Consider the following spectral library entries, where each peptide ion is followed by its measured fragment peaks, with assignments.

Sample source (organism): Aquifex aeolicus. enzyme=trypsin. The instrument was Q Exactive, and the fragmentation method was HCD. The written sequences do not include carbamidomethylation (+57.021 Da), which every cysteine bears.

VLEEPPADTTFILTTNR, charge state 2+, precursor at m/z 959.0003
[
169.10,"39" (internal PA);
175.12,"42" (y_1);
183.15,"48";
185.16,"158" (a_2);
213.16,"196" (b_2);
215.14,"31" (internal LT);
218.15,"47";
243.13,"78" (internal LE);
259.09,"60" (internal EE);
266.15,"47" (internal PPA);
268.16,"43";
284.20,"62";
342.20,"122" (b_3);
381.17,"45" (internal PPAD);
385.17,"34" (internal PADT);
390.21,"47" (y_3);
443.25,"38";
471.24,"84" (b_4);
477.23,"45";
520.20,"41";
560.25,"50";
604.34,"68" (y_5);
675.35,"48" (y_12^2+);
675.87,"43";
715.38,"62";
717.43,"52" (y_6);
723.88,"1000" (y_13^2+);
926.51,"54";
927.00,"95";
1035.52,"39";
1066.58,"93" (y_9);
1181.61,"97" (y_10);
1286.63,"45";
1292.76,"98";
1293.79,"63";
1331.73,"40";
1349.70,"194" (y_12);
1446.76,"410" (y_13);
1890.26,"52";
1967.04,"46"
]
Confidence in the match: firm